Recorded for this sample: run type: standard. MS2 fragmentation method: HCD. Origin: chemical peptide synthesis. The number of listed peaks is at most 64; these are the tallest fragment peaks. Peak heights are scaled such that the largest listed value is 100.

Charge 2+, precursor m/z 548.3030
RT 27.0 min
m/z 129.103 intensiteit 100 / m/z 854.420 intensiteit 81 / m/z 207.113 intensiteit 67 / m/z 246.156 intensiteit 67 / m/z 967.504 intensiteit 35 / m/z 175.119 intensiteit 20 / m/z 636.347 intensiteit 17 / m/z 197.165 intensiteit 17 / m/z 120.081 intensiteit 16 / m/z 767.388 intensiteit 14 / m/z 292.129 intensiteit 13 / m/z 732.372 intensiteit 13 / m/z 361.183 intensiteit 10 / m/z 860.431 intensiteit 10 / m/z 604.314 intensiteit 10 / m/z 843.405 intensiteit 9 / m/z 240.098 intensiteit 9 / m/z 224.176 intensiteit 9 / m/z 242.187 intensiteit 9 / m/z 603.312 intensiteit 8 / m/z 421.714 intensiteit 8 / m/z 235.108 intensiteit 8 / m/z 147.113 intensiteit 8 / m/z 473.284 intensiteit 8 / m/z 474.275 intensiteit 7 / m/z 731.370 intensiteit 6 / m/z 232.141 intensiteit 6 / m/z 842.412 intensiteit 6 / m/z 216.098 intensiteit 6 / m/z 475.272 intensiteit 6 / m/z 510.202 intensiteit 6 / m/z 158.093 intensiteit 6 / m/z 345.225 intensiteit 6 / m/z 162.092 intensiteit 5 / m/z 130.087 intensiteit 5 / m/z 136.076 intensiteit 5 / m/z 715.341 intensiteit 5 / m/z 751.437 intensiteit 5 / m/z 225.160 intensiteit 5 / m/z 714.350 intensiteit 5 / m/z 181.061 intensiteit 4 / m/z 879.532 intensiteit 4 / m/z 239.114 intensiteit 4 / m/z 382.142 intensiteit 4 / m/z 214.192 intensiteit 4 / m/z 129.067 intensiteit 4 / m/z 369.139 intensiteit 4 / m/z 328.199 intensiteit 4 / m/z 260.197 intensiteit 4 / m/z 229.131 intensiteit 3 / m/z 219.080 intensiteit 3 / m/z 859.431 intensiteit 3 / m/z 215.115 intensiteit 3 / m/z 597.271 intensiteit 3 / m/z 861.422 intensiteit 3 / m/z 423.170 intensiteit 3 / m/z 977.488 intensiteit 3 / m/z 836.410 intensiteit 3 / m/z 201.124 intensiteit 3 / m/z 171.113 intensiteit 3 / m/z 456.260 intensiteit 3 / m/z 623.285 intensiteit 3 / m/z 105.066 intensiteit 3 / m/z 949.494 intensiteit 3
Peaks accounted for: 175.12 [y1 +R], 232.14 [y2 +G], 345.23 [y3 +I], 473.28 [y4 +Q], 636.35 [y5 +Y], 767.39 [y6 +M], 854.42 [y7 +S], 967.50 [y8 +L], 242.19 [b2 +KL], 158.09 [y1-NH3], 215.12 [y2-NH3], 328.20 [y3-NH3], 456.26 [y4-NH3], 836.41 [y7-H2O], 949.49 [y8-H2O], 224.18 [b2-H2O], 225.16 [b2-NH3], 214.19 [a2], 382.14 [int SMY], 423.17 [int MYQ], 510.20 [int SMYQ], 136.08 [Y immonium]
Proposed peptide: KLSMYQIGR
Confidence in the match: near certain, 99%
Modifications: none | Precursor mass error: +0.7 ppm | Neutral mass: 1094.591 Da | Order taken from the database: none
Probable second peptide in the scan: SFQQELDAR (2+, m/z 547.27): 235.11 [b2], 246.16 [y2], 361.18 [y3], 603.31 [y5], 731.37 [y6], 859.43 [y7]